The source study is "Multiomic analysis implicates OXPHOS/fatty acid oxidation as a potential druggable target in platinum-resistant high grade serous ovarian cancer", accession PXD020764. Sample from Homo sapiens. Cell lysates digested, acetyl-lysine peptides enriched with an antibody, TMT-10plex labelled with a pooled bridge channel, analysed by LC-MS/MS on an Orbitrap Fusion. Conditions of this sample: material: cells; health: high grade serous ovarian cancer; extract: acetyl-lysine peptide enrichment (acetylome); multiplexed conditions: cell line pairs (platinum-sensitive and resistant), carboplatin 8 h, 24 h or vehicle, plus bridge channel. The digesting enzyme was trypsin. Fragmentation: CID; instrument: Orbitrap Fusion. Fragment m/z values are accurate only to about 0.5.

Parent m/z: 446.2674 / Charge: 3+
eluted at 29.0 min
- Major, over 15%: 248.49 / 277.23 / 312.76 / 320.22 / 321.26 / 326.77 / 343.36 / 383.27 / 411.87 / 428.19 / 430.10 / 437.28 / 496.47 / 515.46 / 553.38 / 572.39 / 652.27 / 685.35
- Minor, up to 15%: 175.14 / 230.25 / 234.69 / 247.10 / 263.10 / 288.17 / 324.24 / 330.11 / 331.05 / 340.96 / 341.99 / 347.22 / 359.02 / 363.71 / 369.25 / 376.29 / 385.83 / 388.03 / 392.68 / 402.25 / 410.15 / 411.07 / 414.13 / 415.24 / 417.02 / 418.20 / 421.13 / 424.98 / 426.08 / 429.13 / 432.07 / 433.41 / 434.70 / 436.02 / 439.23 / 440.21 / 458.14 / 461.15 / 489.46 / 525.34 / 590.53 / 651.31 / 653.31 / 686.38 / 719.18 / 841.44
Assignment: (+229.16)-EHGVLGGK(+42.01)LR (0.99)
Theoretical neutral mass: 1335.7826 Da; Cleavages seen: 7 of 9; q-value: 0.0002; Protein: Putative hydrolase DDAH2 (DDAH2, O95865); Precursor neutral mass: 1335.780 Da
Annotated peaks: 175.14 = y1 | 288.17 = y2 | 515.46 = y4 | 572.39 = y5 | 685.35 = y6 | 343.36 = y6^2 | 841.44 = y8 | 496.47 = b2 | 248.49 = b2^2 | 553.38 = b3 | 277.23 = b3^2 | 652.27 = b4 | 326.77 = b4^2 | 383.27 = b5^2 | 411.87 = b6^2 | 440.21 = b7^2 or y3-H2O | 653.31 = b4 13C | 686.38 = y6 13C